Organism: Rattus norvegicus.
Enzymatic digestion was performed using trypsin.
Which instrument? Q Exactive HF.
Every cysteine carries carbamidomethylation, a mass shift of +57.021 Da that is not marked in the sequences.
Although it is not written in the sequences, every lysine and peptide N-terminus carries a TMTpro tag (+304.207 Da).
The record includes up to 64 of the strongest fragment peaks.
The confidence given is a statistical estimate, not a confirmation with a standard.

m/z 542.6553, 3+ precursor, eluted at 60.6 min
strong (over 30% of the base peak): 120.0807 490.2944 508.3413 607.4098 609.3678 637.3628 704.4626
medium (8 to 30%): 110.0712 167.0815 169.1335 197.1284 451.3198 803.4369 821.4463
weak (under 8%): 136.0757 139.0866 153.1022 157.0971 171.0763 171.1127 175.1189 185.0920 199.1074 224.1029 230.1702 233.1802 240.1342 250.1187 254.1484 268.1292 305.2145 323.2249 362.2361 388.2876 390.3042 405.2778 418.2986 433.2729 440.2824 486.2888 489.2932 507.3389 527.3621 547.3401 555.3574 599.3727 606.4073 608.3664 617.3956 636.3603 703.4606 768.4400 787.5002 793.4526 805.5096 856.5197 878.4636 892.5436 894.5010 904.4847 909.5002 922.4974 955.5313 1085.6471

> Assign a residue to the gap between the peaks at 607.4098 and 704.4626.
The separation is 97.0528, consistent with proline (P) at residue mass 97.0528.

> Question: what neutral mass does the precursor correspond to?
1624.944 Da; that is (m/z − 1.00728) times 3.

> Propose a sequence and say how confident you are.
GAGFPSTPVGK - 99%

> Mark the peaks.
imm(F) 120.0807, internal VG 157.0971, internal PS-H2O 167.0815, internal PV-CO 169.1335, internal TP-CO 171.1127, internal PS 185.0920, internal PV 197.1284, internal TP 199.1074, internal PVG 254.1484, whole tag 305.2145, b1 362.2361, a2 405.2778, b2 433.2729, y1 451.3198, b3 490.2944, y2 508.3413, y3 607.4098, a4 609.3678, b4 637.3628, y4 704.4626, y5-H2O 787.5002, a6 793.4526, b6-H2O 803.4369, y5 805.5096, b6 821.4463, y6 892.5436, a7 894.5010, b7-H2O 904.4847, b7 922.4974